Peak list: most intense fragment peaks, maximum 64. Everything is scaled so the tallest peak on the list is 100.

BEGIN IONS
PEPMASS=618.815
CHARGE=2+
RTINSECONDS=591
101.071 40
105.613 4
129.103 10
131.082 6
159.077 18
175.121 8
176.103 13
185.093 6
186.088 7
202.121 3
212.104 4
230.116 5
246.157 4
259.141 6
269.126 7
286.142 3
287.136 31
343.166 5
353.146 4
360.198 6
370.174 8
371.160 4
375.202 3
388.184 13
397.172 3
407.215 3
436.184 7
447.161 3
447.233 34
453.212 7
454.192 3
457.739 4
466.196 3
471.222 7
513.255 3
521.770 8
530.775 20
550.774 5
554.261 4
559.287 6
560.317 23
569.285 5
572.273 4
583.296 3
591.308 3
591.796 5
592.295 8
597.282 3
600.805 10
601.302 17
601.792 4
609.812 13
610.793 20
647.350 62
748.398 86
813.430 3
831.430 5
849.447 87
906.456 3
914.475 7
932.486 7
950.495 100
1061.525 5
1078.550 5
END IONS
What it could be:
1. TGQTTTSLSNAR | 99%
Intensity explained: 77% | Residues the ladder does not order: T1-G2
Fragment ions: 101.071 is Q immonium; 131.082 is a2; 159.077 is b2; 175.121 is y1; 186.088 is int(GQ); 202.121 is int(QT-CO); 212.104 is int(QT-H2O); 230.116 is int(QT); 246.157 is y2; 259.141 is a3; 269.126 is b3-H2O; 287.136 is b3; 360.198 is y3; 370.174 is b4-H2O; 371.160 is b4-NH3; 388.184 is b4; 447.233 is y4; 471.222 is b5-H2O; 530.775 is y10-H2O++; 559.287 is y11-H2O++; 560.317 is y5; 572.273 is b6-H2O; 609.812 is p-H2O++; 647.350 is y6; 748.398 is y7; 831.430 is y8-H2O; 849.447 is y8; 932.486 is y9-H2O; 950.495 is y9; 1061.525 is y10-NH3; 1078.550 is y10

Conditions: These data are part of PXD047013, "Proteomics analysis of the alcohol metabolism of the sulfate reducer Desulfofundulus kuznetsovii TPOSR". The sample under study is from Desulfofundulus sp. TPOSR. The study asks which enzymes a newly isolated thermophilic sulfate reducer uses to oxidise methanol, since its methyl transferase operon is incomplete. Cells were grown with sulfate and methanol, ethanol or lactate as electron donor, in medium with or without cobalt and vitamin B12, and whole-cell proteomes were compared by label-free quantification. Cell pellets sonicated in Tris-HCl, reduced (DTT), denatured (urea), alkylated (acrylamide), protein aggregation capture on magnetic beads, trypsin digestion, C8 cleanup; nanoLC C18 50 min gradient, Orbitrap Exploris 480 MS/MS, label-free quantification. Sample conditions: strain: TPOSR (DSM 110707); genome: GCF_011393055.1; material: cells; treatment: lactate (20 mM) as electron donor; time: mid-exponential phase. Digest: trypsin. Spectra from Orbitrap Exploris 480, fragmentation method HCD.